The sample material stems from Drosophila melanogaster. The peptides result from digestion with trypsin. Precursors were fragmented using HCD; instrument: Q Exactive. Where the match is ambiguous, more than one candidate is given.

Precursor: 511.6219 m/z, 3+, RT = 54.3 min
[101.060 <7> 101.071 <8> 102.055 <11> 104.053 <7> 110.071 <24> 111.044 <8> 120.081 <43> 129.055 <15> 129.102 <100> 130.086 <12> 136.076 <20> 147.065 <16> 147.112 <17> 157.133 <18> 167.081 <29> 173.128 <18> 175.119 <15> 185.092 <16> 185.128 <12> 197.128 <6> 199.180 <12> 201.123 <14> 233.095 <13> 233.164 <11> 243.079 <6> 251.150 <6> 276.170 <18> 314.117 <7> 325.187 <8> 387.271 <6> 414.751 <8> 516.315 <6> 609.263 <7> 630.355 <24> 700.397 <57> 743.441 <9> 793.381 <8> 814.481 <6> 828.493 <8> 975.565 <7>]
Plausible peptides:
1. EMALIFKPVQTQK (90%)
Modified residues: none; Formula: C70H117N17O19S; Theoretical neutral mass: 1531.8432 Da; Precursor mass error: +0.4 ppm; Cleavages seen: 4 of 12; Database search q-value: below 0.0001; From protein: Zinc finger CCCH domain-containing protein 15 homolog (CG8635, Q7JWR9); Location: 76-88
What each peak is:
[101.060 <7>(none) 101.071 <8>(immonium Q) 102.055 <11>(a1) 104.053 <7>(immonium M) 110.071 <24>(none) 111.044 <8>(none) 120.081 <43>(immonium F) 129.055 <15>(none) 129.102 <100>(y1-H2O) 130.086 <12>(y1-NH3) 136.076 <20>(none) 147.065 <16>(none) 147.112 <17>(y1) 157.133 <18>(none) 167.081 <29>(none) 173.128 <18>(none) 175.119 <15>(none) 185.092 <16>(none) 185.128 <12>(none) 197.128 <6>(none) 199.180 <12>(none) 201.123 <14>(none) 233.095 <13>(a2) 233.164 <11>(none) 243.079 <6>(b2-H2O) 251.150 <6>(none) 276.170 <18>(none) 314.117 <7>(b3-H2O) 325.187 <8>(internal-PVQ) 387.271 <6>(none) 414.751 <8>(y7²⁺) 516.315 <6>(none) 609.263 <7>(none) 630.355 <24>(none) 700.397 <57>(y6) 743.441 <9>(none) 793.381 <8>(none) 814.481 <6>(none) 828.493 <8>(y7) 975.565 <7>(y8)]